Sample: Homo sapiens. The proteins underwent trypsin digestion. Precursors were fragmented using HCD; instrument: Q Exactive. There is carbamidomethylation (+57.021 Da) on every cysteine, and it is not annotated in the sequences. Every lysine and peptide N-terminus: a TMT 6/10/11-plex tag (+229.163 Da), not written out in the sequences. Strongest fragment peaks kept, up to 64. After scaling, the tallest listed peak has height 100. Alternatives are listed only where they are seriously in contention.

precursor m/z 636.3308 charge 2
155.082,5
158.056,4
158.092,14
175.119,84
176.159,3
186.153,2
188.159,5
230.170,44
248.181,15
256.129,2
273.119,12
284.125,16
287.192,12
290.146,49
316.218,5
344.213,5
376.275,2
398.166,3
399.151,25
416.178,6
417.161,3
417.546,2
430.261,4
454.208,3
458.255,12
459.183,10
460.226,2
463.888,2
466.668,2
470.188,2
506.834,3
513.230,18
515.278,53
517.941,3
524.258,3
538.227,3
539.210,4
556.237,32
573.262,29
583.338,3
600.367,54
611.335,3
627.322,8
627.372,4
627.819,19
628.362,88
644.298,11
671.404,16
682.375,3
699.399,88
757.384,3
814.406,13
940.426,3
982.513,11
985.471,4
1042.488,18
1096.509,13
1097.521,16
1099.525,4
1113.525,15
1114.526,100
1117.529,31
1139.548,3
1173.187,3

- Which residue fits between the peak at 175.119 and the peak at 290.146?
  Gap: 115.027 | Match: aspartate (D) | Residue mass: 115.027

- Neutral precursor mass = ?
  1270.647 Da, calculated as (m/z − 1.00728) × 2.

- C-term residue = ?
  R, that is, arginine.

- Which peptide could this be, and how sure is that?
  GGNGLAPGEDR
Posterior probability: 0.99

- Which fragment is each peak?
  b5 628.36
b6 699.40
y1 175.12
a5 600.37
b4 515.28
y2 290.15
tag ion 230.17
y5-NH3 556.24
y5 573.26
int(PGED) 399.15
precursor-NH3(2+) 627.82
a6 671.40
int(PGE) 284.13
y1-NH3 158.09
y8 814.41
y2-NH3 273.12
b3 458.26
b1 287.19
y6 644.30
b9 982.51
y4-NH3 459.18
precursor-H2O(2+) 627.32
int(PG) 155.08
b2 344.21
a2 316.22
y10 985.47
a3 430.26
b5-NH3 611.34
b6-NH3 682.38
y7 757.38

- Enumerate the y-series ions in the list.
  y1, y2, y5, y6, y7, y8 and y10.

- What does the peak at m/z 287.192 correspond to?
  mz=287.192; ion=b1; description=the first residue (G), charge 1+